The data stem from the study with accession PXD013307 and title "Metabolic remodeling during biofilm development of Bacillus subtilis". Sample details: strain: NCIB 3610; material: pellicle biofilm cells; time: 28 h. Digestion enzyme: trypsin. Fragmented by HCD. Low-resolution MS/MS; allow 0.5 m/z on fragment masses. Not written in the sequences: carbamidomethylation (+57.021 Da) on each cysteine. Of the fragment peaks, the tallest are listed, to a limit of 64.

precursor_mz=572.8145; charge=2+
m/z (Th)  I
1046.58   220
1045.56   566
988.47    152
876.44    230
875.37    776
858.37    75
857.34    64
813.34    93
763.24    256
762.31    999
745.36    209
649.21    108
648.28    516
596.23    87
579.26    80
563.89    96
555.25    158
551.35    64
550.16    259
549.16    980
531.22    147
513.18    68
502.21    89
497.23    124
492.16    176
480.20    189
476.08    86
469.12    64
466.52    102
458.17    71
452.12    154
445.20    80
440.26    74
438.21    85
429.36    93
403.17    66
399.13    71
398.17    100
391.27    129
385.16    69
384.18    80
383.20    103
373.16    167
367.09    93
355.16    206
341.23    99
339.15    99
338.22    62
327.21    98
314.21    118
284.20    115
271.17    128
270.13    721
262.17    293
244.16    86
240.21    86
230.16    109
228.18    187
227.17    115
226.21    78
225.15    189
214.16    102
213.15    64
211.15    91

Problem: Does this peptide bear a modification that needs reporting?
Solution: Modifications to report: none.

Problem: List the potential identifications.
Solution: VGLLNVGTEDK
Confidence in the match: confident, 99%
Alternative assignments: none

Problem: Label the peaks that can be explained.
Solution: y2+ 262.17 | b3+ 270.13 | a4+ 355.16 | y3-H2O+ 373.16 | b4+ 383.20 | y3+ 391.27 | y8++ 438.21 | b5-NH3+ 480.20 | y4+ 492.16 | b5+ 497.23 | y5-H2O+ 531.22 | y5+ 549.16 | y5+ iso1 550.16 | precursor-H2O++ 563.89 | b6-NH3+ 579.26 | b6+ 596.23 | y6+ 648.28 | y6+ iso1 649.21 | y7+ 762.31 | y7+ iso1 763.24 | y8-H2O+ 857.34 | y8-NH3+ 858.37 | y8+ 875.37 | y8+ iso1 876.44 | y9+ 988.47 | y10+ 1045.56 | y10+ iso1 1046.58

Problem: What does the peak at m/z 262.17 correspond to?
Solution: That peak, m/z 262.17, is y2+: the last 2 residues (DK), charge 1+.